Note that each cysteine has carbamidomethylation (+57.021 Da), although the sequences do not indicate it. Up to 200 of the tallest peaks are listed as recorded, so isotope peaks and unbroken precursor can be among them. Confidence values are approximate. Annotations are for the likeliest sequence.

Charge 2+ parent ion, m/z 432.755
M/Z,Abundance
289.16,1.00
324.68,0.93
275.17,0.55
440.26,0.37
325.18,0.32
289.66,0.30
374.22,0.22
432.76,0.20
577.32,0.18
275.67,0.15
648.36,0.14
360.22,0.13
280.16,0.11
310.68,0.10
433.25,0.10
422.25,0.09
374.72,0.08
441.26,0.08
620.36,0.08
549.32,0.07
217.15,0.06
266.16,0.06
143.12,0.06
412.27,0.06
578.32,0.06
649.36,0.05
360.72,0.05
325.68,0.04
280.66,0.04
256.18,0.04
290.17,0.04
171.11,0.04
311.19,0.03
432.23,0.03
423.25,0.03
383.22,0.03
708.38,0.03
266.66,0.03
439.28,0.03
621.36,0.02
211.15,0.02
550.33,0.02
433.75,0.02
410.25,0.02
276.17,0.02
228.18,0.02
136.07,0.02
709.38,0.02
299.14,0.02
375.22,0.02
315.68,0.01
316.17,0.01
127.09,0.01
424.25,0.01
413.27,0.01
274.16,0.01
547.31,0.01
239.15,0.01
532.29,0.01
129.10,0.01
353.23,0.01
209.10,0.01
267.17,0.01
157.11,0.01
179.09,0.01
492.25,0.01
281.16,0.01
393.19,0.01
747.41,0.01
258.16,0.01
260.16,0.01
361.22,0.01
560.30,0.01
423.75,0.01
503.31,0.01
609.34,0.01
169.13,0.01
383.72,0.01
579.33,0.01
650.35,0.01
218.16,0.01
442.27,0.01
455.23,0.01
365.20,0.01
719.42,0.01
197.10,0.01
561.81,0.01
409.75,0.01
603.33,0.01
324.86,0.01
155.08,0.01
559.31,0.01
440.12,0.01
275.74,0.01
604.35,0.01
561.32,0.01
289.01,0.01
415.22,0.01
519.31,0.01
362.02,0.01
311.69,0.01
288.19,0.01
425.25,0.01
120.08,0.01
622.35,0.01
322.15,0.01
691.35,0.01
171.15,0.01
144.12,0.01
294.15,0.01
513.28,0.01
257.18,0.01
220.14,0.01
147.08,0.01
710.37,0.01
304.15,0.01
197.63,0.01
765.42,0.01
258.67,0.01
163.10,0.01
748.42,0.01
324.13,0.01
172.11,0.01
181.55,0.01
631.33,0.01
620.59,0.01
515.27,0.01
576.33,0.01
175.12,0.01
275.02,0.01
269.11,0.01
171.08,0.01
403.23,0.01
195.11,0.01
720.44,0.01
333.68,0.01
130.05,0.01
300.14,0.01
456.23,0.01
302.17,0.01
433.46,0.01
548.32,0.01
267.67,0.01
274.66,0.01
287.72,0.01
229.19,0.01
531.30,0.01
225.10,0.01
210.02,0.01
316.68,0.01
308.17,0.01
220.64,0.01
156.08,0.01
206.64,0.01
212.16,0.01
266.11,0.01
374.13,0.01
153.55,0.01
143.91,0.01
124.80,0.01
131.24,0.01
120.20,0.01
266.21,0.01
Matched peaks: y2 217.15, y3 288.19, y6 609.34, b2 256.18, b3 353.23, b4 440.26, b5 577.32, b5++ 289.16, b6 648.36, b6++ 324.68, b7++ 374.22, b2-NH3 239.15, b4-H2O 422.25, b5-H2O 559.31, b5-NH3 560.30, b5-H2O++ 280.16, b6-NH3 631.33, b6-H2O++ 315.68, a2 228.18, a4 412.27, a5 549.32, a6 620.36, precursor++ 432.76, internal-AV-CO 143.12, internal-AV 171.11, internal-SH-CO 197.10, internal-HA 209.10, internal-SH 225.10, internal-PSH 322.15, internal-PSHAV 492.25, internal-AV-CO isotope 144.12, internal-AV isotope 172.11, y2 isotope 218.16, a2 isotope 229.19, b5-H2O++ isotope 280.66, b5-H2O++ 2nd isotope 281.16, b5++ isotope 289.66, b5++ 2nd isotope 290.17, b6++ isotope 325.18, b6++ 2nd isotope 325.68, b7++ isotope 374.72, b7++ 2nd isotope 375.22, a4 isotope 413.27, b4-H2O isotope 423.25, precursor++ isotope 433.25, precursor++ 2nd isotope 433.75, b4 isotope 441.26, b4 2nd isotope 442.27, a5 isotope 550.33, b5 isotope 578.32, b5 2nd isotope 579.33, a6 isotope 621.36, b6 isotope 649.36
Top hit: RVPSHAVV, probability 99%
Modified residues: none; Chemical formula: C38H65N13O10; Intensity explained: 74%; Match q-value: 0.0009; Observed mass: 863.495 Da; Residues whose order the peaks leave open: R1-V2

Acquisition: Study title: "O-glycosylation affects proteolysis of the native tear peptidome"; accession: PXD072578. Species of origin: Homo sapiens. Conditions of this sample: material: tear fluid; extract: endogenous peptides (10 kDa filtrate). Digestion protocol: none (no protease). The peptide ions were fragmented by HCD; the mass spectrometer was Orbitrap Eclipse.